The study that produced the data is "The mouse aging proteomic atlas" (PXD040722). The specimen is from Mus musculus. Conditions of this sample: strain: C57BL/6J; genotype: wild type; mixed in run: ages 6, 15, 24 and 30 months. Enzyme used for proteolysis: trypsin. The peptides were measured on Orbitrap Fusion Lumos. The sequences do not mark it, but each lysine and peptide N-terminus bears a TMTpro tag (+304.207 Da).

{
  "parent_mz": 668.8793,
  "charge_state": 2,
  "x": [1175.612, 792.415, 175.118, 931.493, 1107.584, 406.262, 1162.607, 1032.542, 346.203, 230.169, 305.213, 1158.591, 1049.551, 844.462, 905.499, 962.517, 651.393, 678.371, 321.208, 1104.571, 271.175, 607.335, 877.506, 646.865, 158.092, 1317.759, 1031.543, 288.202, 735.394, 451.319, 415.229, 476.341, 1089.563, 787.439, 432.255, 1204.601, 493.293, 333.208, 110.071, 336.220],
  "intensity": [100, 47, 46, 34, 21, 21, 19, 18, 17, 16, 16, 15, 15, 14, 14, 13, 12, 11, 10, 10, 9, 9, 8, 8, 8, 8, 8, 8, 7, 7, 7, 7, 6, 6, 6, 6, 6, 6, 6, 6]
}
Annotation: 175.118: y1 +R, 288.202: y2 +L, 432.255: y4 +GS, 787.439: y9, 844.462: y10 +G, 931.493: y11 +S, 406.262: b1 +T, 493.293: b2 +S, 607.335: b4 +GG, 678.371: b5 +A, 735.394: b6 +G, 792.415: b7 +G, 905.499: b8 +L, 962.517: b9 +G, 1049.551: b10 +S, 158.092: y1-NH3, 271.175: y2-NH3, 415.229: y4-NH3, 1031.543: b10-H2O, 877.506: a8, 305.213: whole tag
Best hit: TSGGAGGLGSLR (99%)
Modified residues: only the fixed ones
Elemental formula: C49[13C]7H98N16[15N]2O19
Intensity explained: 51%
Cleavages seen: 11 of 11
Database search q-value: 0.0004
Protein match: Desmin (Des, P31001)
Protein positions: 59-70
Measured neutral mass: 1335.744 Da
Residues the ladder does not order: none